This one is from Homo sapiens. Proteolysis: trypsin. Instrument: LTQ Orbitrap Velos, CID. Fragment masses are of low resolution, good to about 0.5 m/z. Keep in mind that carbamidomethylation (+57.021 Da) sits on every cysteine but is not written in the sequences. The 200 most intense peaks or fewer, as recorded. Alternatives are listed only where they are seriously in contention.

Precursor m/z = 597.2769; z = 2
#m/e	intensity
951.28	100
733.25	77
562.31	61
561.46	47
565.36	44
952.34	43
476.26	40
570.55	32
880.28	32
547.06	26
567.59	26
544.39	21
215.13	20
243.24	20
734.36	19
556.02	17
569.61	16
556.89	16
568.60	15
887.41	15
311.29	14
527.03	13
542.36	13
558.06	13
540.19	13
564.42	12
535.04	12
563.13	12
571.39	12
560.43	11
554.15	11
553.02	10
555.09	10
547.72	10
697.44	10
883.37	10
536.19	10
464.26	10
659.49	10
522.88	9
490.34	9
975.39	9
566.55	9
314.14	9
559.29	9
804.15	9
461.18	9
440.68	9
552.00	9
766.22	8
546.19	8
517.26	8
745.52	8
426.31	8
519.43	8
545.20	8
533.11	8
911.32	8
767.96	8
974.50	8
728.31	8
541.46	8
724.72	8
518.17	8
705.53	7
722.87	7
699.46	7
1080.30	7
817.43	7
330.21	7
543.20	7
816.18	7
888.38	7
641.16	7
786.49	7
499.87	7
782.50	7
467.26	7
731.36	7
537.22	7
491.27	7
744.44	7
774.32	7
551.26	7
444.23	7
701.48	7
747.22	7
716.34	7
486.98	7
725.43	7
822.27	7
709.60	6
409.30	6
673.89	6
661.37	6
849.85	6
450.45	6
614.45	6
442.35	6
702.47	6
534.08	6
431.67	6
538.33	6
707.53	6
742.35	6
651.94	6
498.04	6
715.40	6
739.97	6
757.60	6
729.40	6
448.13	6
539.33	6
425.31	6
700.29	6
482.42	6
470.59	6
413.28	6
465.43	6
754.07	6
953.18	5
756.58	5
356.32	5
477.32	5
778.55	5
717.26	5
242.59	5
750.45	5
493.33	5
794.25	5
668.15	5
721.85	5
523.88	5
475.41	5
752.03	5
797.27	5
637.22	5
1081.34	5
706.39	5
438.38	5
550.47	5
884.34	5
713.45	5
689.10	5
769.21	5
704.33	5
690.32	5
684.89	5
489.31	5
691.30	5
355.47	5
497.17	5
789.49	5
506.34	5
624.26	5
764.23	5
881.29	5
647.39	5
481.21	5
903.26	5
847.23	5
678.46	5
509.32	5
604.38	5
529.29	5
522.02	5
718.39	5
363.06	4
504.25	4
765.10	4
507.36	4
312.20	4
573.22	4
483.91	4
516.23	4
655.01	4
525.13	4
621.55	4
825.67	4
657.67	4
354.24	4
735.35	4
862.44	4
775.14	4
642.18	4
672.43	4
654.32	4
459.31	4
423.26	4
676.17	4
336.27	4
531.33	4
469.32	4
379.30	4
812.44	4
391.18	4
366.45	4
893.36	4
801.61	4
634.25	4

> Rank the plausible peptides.
LEAM(ox)CFDGVK(+8)
Estimated confidence: 99%

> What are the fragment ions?
y3 (311.29) | y4 (426.31) | y5 (573.22) | y6 (733.25) | y7 (880.28) | y7++ (440.68) | y8 (951.28) | y8++ (476.26) | b2 (243.24) | b3 (314.14) | b4 (461.18) | b7 (883.37) | a2 (215.13) | y6 M+1 (734.36) | y7 M+1 (881.29) | b7 M+1 (884.34) | y8 M+1 (952.34)

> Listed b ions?
b2, b3, b4 and b7.

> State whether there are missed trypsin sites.
The peptide contains none.

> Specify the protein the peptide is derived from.
Eukaryotic translation initiation factor 1A, X-chromosomal (EIF1AX, P47813), residues 47 to 56.